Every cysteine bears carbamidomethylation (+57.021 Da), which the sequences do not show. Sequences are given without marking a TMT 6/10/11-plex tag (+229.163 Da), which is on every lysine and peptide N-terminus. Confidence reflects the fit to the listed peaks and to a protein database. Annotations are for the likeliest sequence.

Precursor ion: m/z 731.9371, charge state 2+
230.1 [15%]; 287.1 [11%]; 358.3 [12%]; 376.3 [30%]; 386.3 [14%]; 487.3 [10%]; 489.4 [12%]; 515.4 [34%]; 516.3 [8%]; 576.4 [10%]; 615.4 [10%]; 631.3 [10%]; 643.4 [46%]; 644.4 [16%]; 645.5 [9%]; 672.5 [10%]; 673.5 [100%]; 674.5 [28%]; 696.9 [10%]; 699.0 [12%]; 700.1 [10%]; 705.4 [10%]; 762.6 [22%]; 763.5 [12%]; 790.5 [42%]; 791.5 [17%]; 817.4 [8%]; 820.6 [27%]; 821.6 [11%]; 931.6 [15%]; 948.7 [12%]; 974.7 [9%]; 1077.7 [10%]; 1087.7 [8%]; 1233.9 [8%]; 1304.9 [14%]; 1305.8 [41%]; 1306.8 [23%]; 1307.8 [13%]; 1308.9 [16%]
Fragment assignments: y1 +K at 376.3, y2 +L at 489.4, y3 +S at 576.4, y4 +P at 673.5, y5 +F at 820.6, y6 +Q at 948.7, y7 +E at 1077.7, b1 +G at 287.1, b2 +V at 386.3, b3 +E at 515.4, b4 +Q at 643.4, b5 +F at 790.5, b7 +PS at 974.7, b8 +L at 1087.7, y6-NH3 at 931.6, a3 at 487.3, a4 at 615.4, a2 or y1-H2O at 358.3, b3 M+1 at 516.3, b4 M+1 at 644.4, y4 M+1 at 674.5, b5 M+1 at 791.5, y5 M+1 at 821.6
What it could be:
1. GVEQFPSLK 0.99
Modifications: only the fixed ones; Molecular formula: C62[13C]8H113N13[15N]2O18; Precursor error: -0.0 ppm; Explained intensity: 67%; Backbone bonds with an ion: 8 of 8; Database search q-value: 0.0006; Neutral mass: 1461.860 Da

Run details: The sample was obtained from Pelagomonas calceolata. Sample conditions: strain: CCMP1756; material: cells; medium: Aquil synthetic seawater; mixed conditions: iron replete, deplete and resupply at high and low light, day and night, plus pooled reference; fraction: 4. Protease: trypsin. The instrument in this experiment was LTQ Orbitrap Velos; ions were fragmented by CID. MS2 resolution: low (0.5 m/z tolerance).